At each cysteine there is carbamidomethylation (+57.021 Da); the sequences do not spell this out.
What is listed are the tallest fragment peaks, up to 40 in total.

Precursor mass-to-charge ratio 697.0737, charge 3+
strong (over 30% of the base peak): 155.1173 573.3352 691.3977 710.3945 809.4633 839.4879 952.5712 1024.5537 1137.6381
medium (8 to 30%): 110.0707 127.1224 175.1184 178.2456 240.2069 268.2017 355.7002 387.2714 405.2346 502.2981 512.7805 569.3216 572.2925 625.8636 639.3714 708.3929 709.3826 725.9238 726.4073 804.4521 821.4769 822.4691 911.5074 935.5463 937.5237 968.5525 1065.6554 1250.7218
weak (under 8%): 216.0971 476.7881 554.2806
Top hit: [+26.0157]-KILEESLIISQVHADLVR
Chance of being right: 0.90
Theoretical neutral mass: 2088.1943 Da | Bond coverage: 14 of 17 | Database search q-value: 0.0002
Assigned peaks: y1 at 175.12; y3 at 387.27; y4 at 502.30; y5 at 573.34; y6 at 710.39; y6(2+) at 355.70; y7 at 809.46; y7(2+) at 405.23; y8 at 937.52; y9 at 1024.55; y9(2+) at 512.78; y10 at 1137.64; y10(2+) at 569.32; y11 at 1250.72; y11(2+) at 625.86; y13(2+) at 725.92; y16(2+) at 911.51; b1 at 155.12; b2 at 268.20; b5 at 639.37; b6 at 726.41; b7 at 839.49; b8 at 952.57; b8(2+) at 476.79; b9 at 1065.66; b6-H2O at 708.39; b6-NH3 at 709.38; b7-H2O at 821.48; b8-NH3 at 935.55; a1 at 127.12; a2 at 240.21; parent-NH3(3+) at 691.40; SQ internal at 216.10; imm. H at 110.07

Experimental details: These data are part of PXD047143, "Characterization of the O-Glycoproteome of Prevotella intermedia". Biological source: Prevotella intermedia ATCC 25611 = DSM 20706. Experimental condition: strain: ATCC 25611. The protease used was trypsin. These are HCD spectra acquired on Orbitrap Fusion Lumos.